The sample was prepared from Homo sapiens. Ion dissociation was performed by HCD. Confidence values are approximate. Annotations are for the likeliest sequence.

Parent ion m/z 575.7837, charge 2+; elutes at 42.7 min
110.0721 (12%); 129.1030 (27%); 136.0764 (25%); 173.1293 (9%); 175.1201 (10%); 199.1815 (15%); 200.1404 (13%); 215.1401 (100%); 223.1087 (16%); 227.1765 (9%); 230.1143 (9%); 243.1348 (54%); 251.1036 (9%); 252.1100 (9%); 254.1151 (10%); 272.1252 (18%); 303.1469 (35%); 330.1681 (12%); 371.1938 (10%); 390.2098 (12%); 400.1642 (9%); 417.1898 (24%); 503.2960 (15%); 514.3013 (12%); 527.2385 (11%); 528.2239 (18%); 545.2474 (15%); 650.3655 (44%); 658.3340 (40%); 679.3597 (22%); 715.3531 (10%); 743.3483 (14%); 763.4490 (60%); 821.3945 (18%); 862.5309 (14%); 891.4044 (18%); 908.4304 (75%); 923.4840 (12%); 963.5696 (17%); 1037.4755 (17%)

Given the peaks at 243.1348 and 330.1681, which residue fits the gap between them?
A residue mass of 87.0320, that of serine (S), matches the observed gap of 87.0333.

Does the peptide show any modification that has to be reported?
No.

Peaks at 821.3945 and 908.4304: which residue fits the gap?
Peak-to-peak difference 87.0359; matches serine (S), residue mass 87.0320.

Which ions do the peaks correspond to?
- y2, 303.1469
- y3, 417.1898
- y4, 545.2474
- y5, 658.3340
- y6, 821.3945
- y7, 908.4304
- y8, 1037.4755
- b2, 243.1348
- b3, 330.1681
- y3-17, 400.1642
- y4-18, 527.2385
- y4-17, 528.2239
- y7-17, 891.4044
- a2, 215.1401
- internal-SY-28, 223.1087
- internal-SY, 251.1036
- internal-NH, 252.1100
- imm(H), 110.0721
- imm(Y), 136.0764

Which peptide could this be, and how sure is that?
LESYLQNHF
Match confidence: 0.99
Could also be: nothing close
Likely co-fragmented peptide: STTVLFISQR (2+, m/z 576.33): y1 175.1201, y3 390.2098, y4 503.2960, y5 650.3655, y6 763.4490, y8 963.5696